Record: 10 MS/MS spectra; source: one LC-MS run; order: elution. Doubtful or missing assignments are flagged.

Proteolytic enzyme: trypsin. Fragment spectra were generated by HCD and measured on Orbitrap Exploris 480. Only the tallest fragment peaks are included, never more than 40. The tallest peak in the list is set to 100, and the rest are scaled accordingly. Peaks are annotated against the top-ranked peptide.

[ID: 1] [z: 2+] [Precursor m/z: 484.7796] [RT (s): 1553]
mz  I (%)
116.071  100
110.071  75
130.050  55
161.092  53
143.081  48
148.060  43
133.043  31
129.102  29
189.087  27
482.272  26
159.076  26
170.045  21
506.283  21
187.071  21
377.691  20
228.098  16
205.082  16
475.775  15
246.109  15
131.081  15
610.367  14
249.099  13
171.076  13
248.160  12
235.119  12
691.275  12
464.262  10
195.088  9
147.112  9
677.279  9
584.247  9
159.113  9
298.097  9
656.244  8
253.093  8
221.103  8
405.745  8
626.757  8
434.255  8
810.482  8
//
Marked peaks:
ion	m/z
y1 +K	147.112
y2 +T	248.160
y4 +PH	482.272
y5 +K	610.367
y7 +SI	810.482
y7^2	405.745
y8^2 +G	434.255
b2 +TG	159.076
b3 +S	246.109
y1-H2O	129.102
y4-H2O	464.262
b3-H2O	228.098
a2	131.081
p-H2O^2	475.775
imm. H	110.071
Possible identities:
* TGSIKPHTK (confidence 0.99)
Modifications: none | Elemental formula: C42H73N13O13 | Theoretical neutral mass: 967.5451 Da | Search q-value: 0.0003 | Order not fixed by the main ion series: P6-H7

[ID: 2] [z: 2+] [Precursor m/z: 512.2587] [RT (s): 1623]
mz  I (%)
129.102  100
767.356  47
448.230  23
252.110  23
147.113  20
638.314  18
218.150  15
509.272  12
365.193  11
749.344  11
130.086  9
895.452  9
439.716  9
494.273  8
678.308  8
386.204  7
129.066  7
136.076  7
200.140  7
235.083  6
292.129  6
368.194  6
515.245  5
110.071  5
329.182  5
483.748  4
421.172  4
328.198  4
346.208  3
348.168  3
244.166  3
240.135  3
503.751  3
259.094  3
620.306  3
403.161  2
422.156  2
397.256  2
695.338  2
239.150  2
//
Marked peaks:
ion	m/z
y1 +K	147.113
y2 +A	218.150
y3 +Q	346.208
y4 +Y	509.272
y5 +E	638.314
y6 +E	767.356
y7 +K	895.452
y7^2	448.230
y8^2 +A	483.748
b2 +GA	129.066
b4 +KE	386.204
b5 +E	515.245
b6 +Y	678.308
y1-H2O	129.102
y1-NH3	130.086
y2-H2O	200.140
y3-H2O	328.198
y3-NH3	329.182
y5-H2O	620.306
y6-H2O	749.344
y7-NH3^2	439.716
b3-H2O	239.150
b3-NH3	240.135
b4-H2O	368.194
p-NH3^2	503.751
internal-EE	259.094
internal-YQ	292.129
internal-EYQ-H2O	403.161
internal-EYQ	421.172
internal-EEY	422.156
imm. Y	136.076
Possible identities:
* GAKEEYQAK (confidence 0.99)
Modifications: none | Elemental formula: C44H70N12O16 | Theoretical neutral mass: 1022.5033 Da | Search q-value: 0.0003 | Order not fixed by the main ion series: none

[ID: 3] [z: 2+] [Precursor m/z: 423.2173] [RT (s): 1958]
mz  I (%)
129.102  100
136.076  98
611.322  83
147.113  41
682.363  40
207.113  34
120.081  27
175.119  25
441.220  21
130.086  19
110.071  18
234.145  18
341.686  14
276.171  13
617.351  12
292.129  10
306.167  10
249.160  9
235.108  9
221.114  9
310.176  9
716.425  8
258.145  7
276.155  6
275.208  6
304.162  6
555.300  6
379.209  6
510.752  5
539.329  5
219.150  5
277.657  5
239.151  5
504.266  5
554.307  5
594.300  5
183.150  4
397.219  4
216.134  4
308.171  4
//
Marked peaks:
ion	m/z
y1 +R	175.119
y2 +E	304.162
y3 +H	441.220
y4 +L	554.307
y4^2	277.657
y5 +G	611.322
y5^2	306.167
y6 +A	682.363
y6^2	341.686
b2 +YA	235.108
b3 +G	292.129
y5-NH3	594.300
a2	207.113
internal-GLH	308.171
internal-AGLH	379.209
imm. H	110.071
imm. Y	136.076
Possible identities:
* YAGLHER (confidence 0.99)
Modifications: none | Elemental formula: C37H56N12O11 | Theoretical neutral mass: 844.4192 Da | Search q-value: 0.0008 | Order not fixed by the main ion series: none

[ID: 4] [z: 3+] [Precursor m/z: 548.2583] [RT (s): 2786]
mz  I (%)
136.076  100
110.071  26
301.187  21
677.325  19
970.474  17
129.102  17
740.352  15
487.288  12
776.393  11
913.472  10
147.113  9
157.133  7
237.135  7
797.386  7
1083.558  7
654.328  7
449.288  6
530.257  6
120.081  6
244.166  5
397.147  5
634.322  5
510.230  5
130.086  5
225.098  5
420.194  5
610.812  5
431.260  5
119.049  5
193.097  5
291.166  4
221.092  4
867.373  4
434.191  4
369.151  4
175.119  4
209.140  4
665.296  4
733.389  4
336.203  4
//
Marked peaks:
ion	m/z
y1 +K	147.113
y2 +P	244.166
y3 +G	301.187
y5 +ND	530.257
y6 +F	677.325
y7 +V	776.393
y9 +GH	970.474
y10 +L	1083.558
y11^2 +H	610.812
y12^2 +S	654.328
y14^2 +GD	740.352
b2 +YG	221.092
b8	867.373
b8^2	434.191
y1-H2O	129.102
y1-NH3	130.086
a2	193.097
internal-HV-CO	209.140
internal-SH	225.098
internal-HV	237.135
internal-GDSH	397.147
imm. H	110.071
imm. F	120.081
imm. Y	136.076
Possible identities:
* YGDSHLGHVFNDGPK (confidence 0.99)
Modifications: none | Elemental formula: C73H103N21O23 | Theoretical neutral mass: 1641.7536 Da | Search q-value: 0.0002 | Order not fixed by the main ion series: G7-H8, N11-D12

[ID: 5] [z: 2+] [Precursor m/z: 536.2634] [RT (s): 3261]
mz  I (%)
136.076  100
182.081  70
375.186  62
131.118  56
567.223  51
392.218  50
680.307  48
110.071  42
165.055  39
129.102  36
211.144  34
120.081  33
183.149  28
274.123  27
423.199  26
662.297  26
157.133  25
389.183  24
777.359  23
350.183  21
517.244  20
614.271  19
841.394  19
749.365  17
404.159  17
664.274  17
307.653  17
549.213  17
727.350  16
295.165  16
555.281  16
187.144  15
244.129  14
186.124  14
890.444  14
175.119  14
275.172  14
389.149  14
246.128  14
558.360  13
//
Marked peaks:
ion	m/z
y1 +Y	182.081
y2 +L	295.165
y3 +P	392.218
y4 +Y	555.281
b2 +LC(+57.02)	274.123
b3 +D	389.149
b4 +K	517.244
b5 +Y	680.307
b6 +P	777.359
b6^2	389.183
b7 +L	890.444
b5-H2O	662.297
a2	246.128
a6	749.365
internal-PL-CO	183.149
internal-PL	211.144
internal-DK	244.129
internal-C(+57.02)DK	404.159
internal-C(+57.02)DKY	567.223
imm. Y	136.076
Possible identities:
* LC(+57.02)DKYPLY (confidence 0.99)
Modifications: carbamidomethylation on C2 | Elemental formula: C50H74N10O14S | Theoretical neutral mass: 1070.5107 Da | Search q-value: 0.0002 | Order not fixed by the main ion series: L1-C2

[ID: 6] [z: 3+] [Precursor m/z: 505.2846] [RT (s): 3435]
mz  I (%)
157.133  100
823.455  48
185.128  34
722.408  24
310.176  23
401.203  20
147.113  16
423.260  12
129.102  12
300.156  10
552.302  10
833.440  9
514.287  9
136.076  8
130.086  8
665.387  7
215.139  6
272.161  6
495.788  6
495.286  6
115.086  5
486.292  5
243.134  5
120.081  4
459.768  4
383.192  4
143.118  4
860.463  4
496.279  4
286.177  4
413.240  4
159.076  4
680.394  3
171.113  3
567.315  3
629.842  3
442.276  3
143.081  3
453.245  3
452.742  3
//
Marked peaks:
ion	m/z
y1 +K	147.113
y7	860.463
y11^2	629.842
b2 +AA	143.081
y1-H2O	129.102
y1-NH3	130.086
a2	115.086
imm. F	120.081
Possible identities:
* AALALDVFSHDVKK (confidence 0.90)
Modifications: none | Elemental formula: C69H112N18O20 | Theoretical neutral mass: 1512.8300 Da | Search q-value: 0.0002 | Order not fixed by the main ion series: A4-V7, F8-K13
Looks chimeric with: ALTGLEIYK/2 at m/z 504.29, with b2 185.128, b3 286.177, y2 310.176, y3 423.260, y4 552.302, y5 665.387, y6 722.408, y7 823.455

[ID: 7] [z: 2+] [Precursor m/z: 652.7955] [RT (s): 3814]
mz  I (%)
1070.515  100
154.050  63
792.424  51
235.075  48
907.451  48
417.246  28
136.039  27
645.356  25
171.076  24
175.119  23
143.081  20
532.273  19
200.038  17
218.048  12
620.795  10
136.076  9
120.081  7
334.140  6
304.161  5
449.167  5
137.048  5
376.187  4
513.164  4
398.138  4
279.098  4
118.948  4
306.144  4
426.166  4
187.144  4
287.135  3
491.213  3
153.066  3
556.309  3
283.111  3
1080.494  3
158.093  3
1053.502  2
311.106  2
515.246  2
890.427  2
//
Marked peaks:
ion	m/z
y1 +R	175.119
y2 +E	304.161
y3 +I	417.246
y4 +D	532.273
y5 +L	645.356
y6 +F	792.424
y7 +D	907.451
y8 +Y	1070.515
b2 +SM(+15.99)	235.075
b3 +Y	398.138
b4 +D	513.164
y1-NH3	158.093
y2-NH3	287.135
y4-NH3	515.246
y7-NH3	890.427
b2-CH4SO	171.076
b3-CH4SO	334.140
b4-CH4SO	449.167
p-CH4SO^2	620.795
internal-YD	279.098
internal-M(+15.99)Y-CO	283.111
internal-M(+15.99)Y	311.106
internal-DFL	376.187
internal-YDF	426.166
internal-DFLD	491.213
imm. F	120.081
imm. Y	136.076
Possible identities:
* SM(+15.99)YDFLDIER (confidence 0.99)
Modifications: oxidation on M2 | Elemental formula: C57H85N13O20S | Theoretical neutral mass: 1303.5755 Da | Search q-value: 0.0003 | Order not fixed by the main ion series: S1-M2

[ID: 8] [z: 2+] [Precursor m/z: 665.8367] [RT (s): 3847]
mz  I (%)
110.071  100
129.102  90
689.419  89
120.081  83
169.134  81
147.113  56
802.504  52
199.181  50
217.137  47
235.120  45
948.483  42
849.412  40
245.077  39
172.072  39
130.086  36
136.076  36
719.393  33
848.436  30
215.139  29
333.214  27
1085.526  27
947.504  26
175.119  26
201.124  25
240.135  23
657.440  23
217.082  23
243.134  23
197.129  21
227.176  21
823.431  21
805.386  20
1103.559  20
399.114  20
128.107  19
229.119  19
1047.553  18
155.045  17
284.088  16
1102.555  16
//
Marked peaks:
ion	m/z
y1 +K	147.113
b2 +HP	235.120
y1-H2O	129.102
y1-NH3	130.086
imm. H	110.071
imm. F	120.081
Possible identities:
* HPVIDVMNFMK (confidence 0.60)

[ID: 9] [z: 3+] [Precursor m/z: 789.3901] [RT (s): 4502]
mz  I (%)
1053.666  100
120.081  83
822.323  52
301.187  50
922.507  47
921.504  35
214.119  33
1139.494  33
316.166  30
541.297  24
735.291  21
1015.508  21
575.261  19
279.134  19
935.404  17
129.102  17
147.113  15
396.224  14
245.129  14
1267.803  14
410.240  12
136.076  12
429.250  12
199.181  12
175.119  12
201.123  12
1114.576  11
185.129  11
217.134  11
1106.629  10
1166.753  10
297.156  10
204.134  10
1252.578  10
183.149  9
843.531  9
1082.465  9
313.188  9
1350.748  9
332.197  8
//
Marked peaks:
ion	m/z
y1 +K	147.113
y2 +G	204.134
y3 +P	301.187
y6 +GGC(+57.02)	575.261
y7 +C(+57.02)	735.291
y8 +S	822.323
y9 +L	935.404
y11 +GF	1139.494
y12 +I	1252.578
b2 +LA	185.129
b3 +F	332.197
b10	1015.508
b11 +V	1114.576
y1-H2O	129.102
internal-LS	201.123
imm. F	120.081
Possible identities:
* LAFAETGPVEVIGFLSC(+57.02)GGC(+57.02)PGK (confidence 0.99)
Modifications: carbamidomethylation on C17 and carbamidomethylation on C20 | Elemental formula: C105H164N26O32S2 | Theoretical neutral mass: 2365.1446 Da | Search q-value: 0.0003 | Order not fixed by the main ion series: L1-A2, A4-E10, G13-F14, G18-C20

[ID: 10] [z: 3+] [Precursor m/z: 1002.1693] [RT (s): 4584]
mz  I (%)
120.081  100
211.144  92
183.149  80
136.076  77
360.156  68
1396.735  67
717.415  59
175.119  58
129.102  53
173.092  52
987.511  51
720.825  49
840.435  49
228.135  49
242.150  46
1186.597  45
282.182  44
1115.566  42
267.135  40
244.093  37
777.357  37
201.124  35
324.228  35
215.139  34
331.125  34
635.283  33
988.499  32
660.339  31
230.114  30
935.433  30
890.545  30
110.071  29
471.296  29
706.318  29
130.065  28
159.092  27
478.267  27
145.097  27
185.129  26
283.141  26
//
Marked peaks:
ion	m/z
y1 +R	175.119
y6	840.435
y7 +F	987.511
y8 +Q	1115.566
y9 +A	1186.597
y11 +PL	1396.735
b2 +LQ	242.150
y5-NH3	660.339
internal-PLA	282.182
imm. F	120.081
imm. Y	136.076
Possible identities:
* LQINYLSM(+15.99)SGGDIAEPLAQFYIQNFR (confidence 0.90)
Modifications: oxidation on M8 | Elemental formula: C136H206N34O41S | Theoretical neutral mass: 3003.4800 Da | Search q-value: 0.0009 | Order not fixed by the main ion series: L1-Q2, I3-E15, P16-L17, Y21-F25